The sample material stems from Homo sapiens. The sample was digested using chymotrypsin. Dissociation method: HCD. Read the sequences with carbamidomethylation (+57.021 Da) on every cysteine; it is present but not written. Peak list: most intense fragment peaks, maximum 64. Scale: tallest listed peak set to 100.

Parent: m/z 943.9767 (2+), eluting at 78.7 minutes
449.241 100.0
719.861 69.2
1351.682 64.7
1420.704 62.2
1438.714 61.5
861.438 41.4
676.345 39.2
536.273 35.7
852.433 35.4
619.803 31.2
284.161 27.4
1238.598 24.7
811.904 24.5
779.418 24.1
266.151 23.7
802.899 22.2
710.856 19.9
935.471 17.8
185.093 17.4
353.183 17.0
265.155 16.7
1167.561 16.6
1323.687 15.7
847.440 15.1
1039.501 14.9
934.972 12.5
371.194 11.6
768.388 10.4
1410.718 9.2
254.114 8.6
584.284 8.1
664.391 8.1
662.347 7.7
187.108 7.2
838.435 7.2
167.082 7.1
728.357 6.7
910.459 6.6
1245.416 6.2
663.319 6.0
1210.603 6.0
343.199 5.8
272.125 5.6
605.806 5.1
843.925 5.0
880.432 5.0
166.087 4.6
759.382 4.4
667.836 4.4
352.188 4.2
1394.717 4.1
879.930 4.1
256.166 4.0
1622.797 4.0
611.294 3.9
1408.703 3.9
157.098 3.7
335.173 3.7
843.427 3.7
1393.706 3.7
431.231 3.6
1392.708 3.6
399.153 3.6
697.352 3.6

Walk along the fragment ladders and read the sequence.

The precursor's neutral mass is 1885.939 Da, given m/z 943.9767 and charge 2+.

y fragments, read from the C-terminus, starting with one water and one proton (19.018):
y1 166.087: +147.069 = F
y2 265.155: +99.068 = V
y3 352.188: +87.033 = S
y4 449.241: +97.053 = P
y5 536.273: +87.032 = S
Remaining mass between the last y ion and MH+: 1350.67 = a gap (residues unknown)

The b ladder begins at 1.007 (a proton) and is read from the N-terminus:
b ion 664.391: +663.384 = a gap (residues unknown)
b ion 779.418: +115.027 = D
b ion 910.459: +131.041 = M
b ion 1039.501: +129.042 = E
b ion 1167.561: +128.060 = Q
b ion 1238.598: +71.037 = A
b ion 1351.682: +113.084 = L/I
b ion 1438.714: +87.032 = S
b ion 1622.797: +184.083 = perhaps P + S (order unknown)
Difference between MH+ less water and the last b ion: 246.14 = perhaps F + V (order unknown)

What the steps support is [663.384]DMEQALSPSVF; they leave the rest open. Mass does not tell L from I, so L stands for either.

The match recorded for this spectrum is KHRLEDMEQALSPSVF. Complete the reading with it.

Gap 663.384 -> KHRLE (663.382)
Its calculated mass is 1885.936 Da, and the precursor gives 1885.939.

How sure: 99%
Peak annotations:
ion	m/z
y4	449.241
b12²⁺	719.861
b11	1351.682
b12-H2O	1420.704
b12	1438.714
b15²⁺	861.438
b11²⁺	676.345
y5	536.273
b15-H2O²⁺	852.433
b10²⁺	619.803
int. PSV	284.161
b10	1238.598
b14²⁺	811.904
b6	779.418
int. PSV-H2O	266.151
b14-H2O²⁺	802.899
b12-H2O²⁺	710.856
parent-NH3²⁺	935.471
int. SP	185.093
y2	265.155
b9	1167.561
a11	1323.687
b8	1039.501
parent-H2O²⁺	934.972
int. SPSV	371.194
b13²⁺	768.388
a12	1410.718
int. SPS-H2O	254.114
b9²⁺	584.284
b5	664.391
int. SV	187.108
int. SP-H2O	167.082
b7	910.459
a10	1210.603
int. SPS	272.125
y15²⁺ isotope	880.432
y1	166.087
b13-H2O²⁺	759.382
b11-NH3²⁺	667.836
y3	352.188
y15²⁺	879.930
b14	1622.797
b10-NH3²⁺	611.294
int. SP-CO	157.098
y4-H2O	431.231